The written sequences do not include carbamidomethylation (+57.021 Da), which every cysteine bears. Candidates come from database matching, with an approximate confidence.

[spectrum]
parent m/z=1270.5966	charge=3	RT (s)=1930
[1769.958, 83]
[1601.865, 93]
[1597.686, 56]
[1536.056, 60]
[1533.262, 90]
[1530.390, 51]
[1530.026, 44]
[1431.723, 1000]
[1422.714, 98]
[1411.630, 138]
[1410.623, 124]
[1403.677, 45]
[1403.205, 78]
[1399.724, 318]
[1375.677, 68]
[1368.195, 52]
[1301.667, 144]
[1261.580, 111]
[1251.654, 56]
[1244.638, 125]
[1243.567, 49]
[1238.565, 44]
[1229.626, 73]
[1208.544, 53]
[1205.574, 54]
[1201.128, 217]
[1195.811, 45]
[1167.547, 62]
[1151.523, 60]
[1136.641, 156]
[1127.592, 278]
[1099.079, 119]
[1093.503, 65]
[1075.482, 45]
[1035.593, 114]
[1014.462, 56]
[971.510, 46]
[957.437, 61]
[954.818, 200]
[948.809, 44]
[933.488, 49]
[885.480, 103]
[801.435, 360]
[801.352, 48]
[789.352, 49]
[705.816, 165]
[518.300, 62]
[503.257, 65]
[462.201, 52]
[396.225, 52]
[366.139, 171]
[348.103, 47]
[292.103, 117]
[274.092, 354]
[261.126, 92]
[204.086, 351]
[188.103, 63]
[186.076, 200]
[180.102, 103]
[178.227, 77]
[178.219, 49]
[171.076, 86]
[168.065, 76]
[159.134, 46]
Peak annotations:
* 1035.593 = y9
* 518.300 = y9²⁺
* 1136.641 = y10 +T
* 1601.865 = y15
* 801.435 = y15²⁺
* 1769.958 = y17 +PA
* 885.480 = y17²⁺
* 1099.079 = y22²⁺
* 1127.592 = y23²⁺ +G
* 1201.128 = y24²⁺ +F
* 1244.638 = y25²⁺ +S
* 1301.667 = y26²⁺ +N
* 261.126 = b2 +IM[+15.9949]
* 462.201 = b4 +NS
* 1093.503 = b11
* 1261.580 = b13 +PA
* 1075.482 = b11-H2O
* 1243.567 = b13-H2O
* 168.065 = HexNAc-2H2O oxonium
* 186.076 = HexNAc-H2O oxonium
* 204.086 = HexNAc oxonium
* 274.092 = NeuAc-H2O oxonium
* 292.103 = NeuAc oxonium
* 366.139 = HexHexNAc oxonium
* 954.818 = Y0³⁺
* 1431.723 = Y0²⁺
* 1533.262 = Y1²⁺
Rank 1: IM[+15.9949]NSFGPSAATPAPPGVDTPPPSRPEKK + O-linked sugar of composition HexNAc1Hex1NeuAc2 (+947.323 Da) (site open)
Estimated probability: 90%
Observed mass: 3808.768 Da

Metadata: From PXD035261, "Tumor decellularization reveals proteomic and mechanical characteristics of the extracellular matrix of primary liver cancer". Origin (species): Homo sapiens. The study characterizes the extracellular matrix of primary liver cancers (hepatocellular carcinoma and cholangiocarcinoma) by decellularizing tumor and adjacent liver tissue and profiling the matrix proteome, alongside mechanical testing. Tumor and adjacent non-tumor matrix scaffolds from patients were analyzed by label-free proteomics, some with repeat injections. Proteolysis: trypsin. MS instrument: Orbitrap Fusion Lumos | fragmentation: HCD.